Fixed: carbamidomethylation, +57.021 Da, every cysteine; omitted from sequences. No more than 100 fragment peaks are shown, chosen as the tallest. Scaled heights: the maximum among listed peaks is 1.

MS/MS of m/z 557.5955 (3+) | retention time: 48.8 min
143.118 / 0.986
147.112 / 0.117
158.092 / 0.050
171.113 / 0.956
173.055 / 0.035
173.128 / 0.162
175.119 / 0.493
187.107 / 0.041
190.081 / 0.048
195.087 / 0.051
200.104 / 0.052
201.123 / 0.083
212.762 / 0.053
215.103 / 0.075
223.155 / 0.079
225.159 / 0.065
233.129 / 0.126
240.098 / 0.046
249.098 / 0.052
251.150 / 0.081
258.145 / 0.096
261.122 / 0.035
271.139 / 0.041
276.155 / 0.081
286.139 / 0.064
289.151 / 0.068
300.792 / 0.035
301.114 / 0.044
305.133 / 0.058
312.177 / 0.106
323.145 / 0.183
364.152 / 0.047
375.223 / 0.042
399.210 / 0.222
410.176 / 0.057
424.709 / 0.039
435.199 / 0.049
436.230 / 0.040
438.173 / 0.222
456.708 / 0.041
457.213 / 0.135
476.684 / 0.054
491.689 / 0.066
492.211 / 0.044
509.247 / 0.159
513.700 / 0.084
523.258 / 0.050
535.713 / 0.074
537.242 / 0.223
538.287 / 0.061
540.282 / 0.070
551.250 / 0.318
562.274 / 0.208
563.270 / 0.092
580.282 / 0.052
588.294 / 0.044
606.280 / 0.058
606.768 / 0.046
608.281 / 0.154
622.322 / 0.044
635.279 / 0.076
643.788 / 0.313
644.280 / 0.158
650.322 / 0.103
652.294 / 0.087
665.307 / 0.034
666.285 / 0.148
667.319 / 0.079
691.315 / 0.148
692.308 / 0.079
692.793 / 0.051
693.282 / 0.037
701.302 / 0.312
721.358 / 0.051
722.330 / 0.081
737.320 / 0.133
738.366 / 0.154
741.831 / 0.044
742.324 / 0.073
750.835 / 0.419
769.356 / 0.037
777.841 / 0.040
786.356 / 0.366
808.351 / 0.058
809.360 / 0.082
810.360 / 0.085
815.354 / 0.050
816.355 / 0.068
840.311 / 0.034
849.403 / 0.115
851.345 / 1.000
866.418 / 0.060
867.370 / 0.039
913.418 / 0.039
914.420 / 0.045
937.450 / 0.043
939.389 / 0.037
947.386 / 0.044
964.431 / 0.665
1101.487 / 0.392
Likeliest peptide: VAVDGQHICEYSHR (very high, 99%)
Mass error: +0.9 ppm | Explained intensity: 62% | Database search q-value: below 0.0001 | From protein: Galectin-5 (Lgals5, P47967) | Protein positions: 109-122 | Taxon: Rattus norvegicus
Fragment ions: 143.118 is a2; 158.092 is y1-17; 171.113 is b2; 173.055 is internal DG; 175.119 is y1; 187.107 is internal VD-28; 215.103 is internal VD; 223.155 is internal HI-28; 251.150 is internal HI; 286.139 is internal AVD; 301.114 is internal DGQ; 312.177 is y2; 323.145 is internal GQH; 399.210 is y3; 436.230 is internal GQHI; 438.173 is internal DGQH; 551.250 is y8^2; 562.274 is y4; 606.768 is y9-17^2; 635.279 is y10-17^2; 643.788 is y10^2; 691.315 is y5; 692.793 is y11-17^2; 701.302 is y11^2; 741.831 is y12-18^2; 742.324 is y12-17^2; 750.835 is y12^2; 777.841 is y13-17^2; 786.356 is y13^2; 851.345 is y6; 964.431 is y7; 1101.487 is y8

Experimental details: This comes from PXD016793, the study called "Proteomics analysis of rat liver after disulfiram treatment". Sample source (organism): Rattus norvegicus. The sample: strain: Sprague-Dawley; material: liver; treatment: none (standard diet alone); dose: 0 mg/kg body weight; medium: standard diet; time: 12 weeks. Proteins were proteolysed with trypsin. The mass spectrometer used was Q Exactive, with HCD as the fragmentation method.